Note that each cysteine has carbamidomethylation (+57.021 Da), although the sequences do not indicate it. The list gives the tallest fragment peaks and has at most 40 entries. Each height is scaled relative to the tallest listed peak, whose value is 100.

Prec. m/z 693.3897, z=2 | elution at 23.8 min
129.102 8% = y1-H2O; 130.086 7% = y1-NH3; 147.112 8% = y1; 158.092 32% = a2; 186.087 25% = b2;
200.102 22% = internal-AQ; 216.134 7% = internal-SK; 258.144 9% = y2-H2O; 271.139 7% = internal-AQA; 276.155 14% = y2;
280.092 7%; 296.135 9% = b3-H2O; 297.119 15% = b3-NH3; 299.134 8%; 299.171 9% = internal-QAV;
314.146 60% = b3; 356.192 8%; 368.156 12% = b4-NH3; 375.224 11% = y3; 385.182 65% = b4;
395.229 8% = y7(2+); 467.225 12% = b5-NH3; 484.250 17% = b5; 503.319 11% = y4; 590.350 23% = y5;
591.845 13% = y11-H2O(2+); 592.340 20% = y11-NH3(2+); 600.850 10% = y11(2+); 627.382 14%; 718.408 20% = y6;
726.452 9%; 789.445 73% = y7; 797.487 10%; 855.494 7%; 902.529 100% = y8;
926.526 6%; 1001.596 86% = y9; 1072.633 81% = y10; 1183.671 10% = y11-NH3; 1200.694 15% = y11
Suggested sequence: NAQAVLAQSKVEK
Certainty: 99%
Chemical formula: C59H104N18O20 | Monoisotopic mass: 1384.7674 Da | Protein match: Outer membrane efflux protein (Fjoh_2733, A5FGB1) | Position in protein: 309-321 | Organism: Flavobacterium johnsoniae | Observed mass: 1384.765 Da | Residues the ladder does not order: N1-A2

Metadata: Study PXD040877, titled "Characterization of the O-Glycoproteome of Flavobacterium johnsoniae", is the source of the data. The biological material was derived from Flavobacterium johnsoniae UW101. Digestion protease: trypsin. Acquisition instrument: Orbitrap Fusion Lumos.